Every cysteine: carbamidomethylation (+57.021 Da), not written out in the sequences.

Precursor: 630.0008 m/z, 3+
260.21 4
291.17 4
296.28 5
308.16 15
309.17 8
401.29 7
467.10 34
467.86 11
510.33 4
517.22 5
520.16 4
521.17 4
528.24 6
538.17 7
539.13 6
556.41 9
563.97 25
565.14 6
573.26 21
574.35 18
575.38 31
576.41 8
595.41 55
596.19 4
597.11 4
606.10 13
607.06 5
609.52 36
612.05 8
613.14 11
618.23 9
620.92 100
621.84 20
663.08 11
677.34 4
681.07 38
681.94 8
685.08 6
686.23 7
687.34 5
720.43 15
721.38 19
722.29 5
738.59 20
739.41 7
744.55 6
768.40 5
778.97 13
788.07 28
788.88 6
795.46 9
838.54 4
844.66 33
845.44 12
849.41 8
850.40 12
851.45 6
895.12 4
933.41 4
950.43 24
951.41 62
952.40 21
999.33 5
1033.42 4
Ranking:
1. VTIVDPKPTMEIYPER (99%)
Modifications: none
Molecular formula: C85H138N20O26S
Calculated mass: 1886.9812 Da
Explained intensity: 38%
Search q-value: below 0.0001
Order not fixed by the main ion series: P6-P8, M10-E11, P14-R16
Peaks accounted for:
y3 +PER 401.29
y4 +Y 563.97
y5 +I 677.34
y11^2 681.07
y12^2 +D 738.59
y13^2 +V 788.07
y14^2 +I 844.66
y15^2 +T 895.12
b5 528.24
b8 +PKP 850.40
b9 +T 951.41
b11^2 +ME 606.10
b12^2 +I 663.08
b13^2 +Y 744.55
y13-H2O^2 778.97
b9-H2O 933.41
b9-H2O^2 467.10
y4 13C 565.14
b8 13C 851.45
b9 13C 952.40

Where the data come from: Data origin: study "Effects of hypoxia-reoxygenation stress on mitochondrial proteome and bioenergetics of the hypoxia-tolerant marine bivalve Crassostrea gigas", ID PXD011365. Species sampled: Magallana gigas. Recorded for this sample: material: gill mitochondria; extract: phosphoprotein-enriched mitochondrial proteins. The digesting enzyme was trypsin. The fragment scans are low resolution (about ±0.5 m/z).